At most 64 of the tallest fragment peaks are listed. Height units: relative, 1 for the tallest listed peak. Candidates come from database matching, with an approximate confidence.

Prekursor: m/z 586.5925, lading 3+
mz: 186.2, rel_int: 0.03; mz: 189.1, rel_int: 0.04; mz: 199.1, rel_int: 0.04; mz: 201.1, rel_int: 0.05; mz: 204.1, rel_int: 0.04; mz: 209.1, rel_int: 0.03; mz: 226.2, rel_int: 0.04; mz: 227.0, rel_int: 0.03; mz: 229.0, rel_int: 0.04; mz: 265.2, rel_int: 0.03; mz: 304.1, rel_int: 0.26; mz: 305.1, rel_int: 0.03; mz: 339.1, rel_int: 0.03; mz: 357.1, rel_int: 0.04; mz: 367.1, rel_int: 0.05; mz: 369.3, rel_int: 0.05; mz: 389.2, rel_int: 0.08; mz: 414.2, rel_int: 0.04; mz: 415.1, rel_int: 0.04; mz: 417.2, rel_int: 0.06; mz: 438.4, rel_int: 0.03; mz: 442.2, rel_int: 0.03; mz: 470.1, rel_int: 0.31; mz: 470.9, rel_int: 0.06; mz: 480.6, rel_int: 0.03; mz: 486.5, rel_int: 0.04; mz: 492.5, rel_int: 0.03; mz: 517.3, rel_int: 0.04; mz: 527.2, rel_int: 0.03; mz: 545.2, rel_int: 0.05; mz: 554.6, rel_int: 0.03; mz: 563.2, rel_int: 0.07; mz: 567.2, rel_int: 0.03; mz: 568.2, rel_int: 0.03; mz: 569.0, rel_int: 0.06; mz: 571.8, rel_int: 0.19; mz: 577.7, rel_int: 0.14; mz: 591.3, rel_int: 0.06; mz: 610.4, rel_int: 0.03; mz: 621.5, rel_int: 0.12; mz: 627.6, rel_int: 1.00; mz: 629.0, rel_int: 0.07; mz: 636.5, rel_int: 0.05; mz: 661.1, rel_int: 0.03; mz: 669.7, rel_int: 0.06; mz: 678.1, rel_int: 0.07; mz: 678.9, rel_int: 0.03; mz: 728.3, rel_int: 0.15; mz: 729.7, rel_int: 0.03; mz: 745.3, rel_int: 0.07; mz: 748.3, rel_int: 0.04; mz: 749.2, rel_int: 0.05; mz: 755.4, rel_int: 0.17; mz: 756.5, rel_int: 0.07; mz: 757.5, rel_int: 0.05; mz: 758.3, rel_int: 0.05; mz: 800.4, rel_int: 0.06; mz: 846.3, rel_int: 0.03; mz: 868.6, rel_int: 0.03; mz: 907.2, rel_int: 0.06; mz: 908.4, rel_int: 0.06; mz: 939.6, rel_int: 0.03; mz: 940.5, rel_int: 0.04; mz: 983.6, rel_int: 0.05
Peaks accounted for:
304.1	y2
571.8	y8²⁺
728.3	y5
621.5	y9²⁺
591.3	y4
517.3	b5
Best match: EDGTNVNNWHWTER
Match confidence: firm
Mods: none
Molecular formula: C75H104N24O26
Calculated monoisotopic mass: 1756.7554 Da
Explained intensity: 17%
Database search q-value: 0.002
Source protein: Activator of 90 kDa heat shock protein ATPase homolog 2 (Ahsa2, Q8N9S3)
Position in protein: 17-30
Species: Mus musculus
Observed mass: 1756.756 Da
Order taken from the database: E1-N5, N7-W9, W11-T12, E13-R14

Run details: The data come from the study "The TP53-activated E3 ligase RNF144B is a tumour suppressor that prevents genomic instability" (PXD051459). Species: Mus musculus. Sample conditions: material: oncogene-expressing (E1A, HRas G12V) mouse embryonic fibroblasts; genotype: Rnf144b knockdown (shRNA); medium: DMEM with 10% FBS. Proteins were proteolysed with trypsin. Acquisition: HCD on Orbitrap Eclipse. The fragment scans are low resolution (about ±0.5 m/z).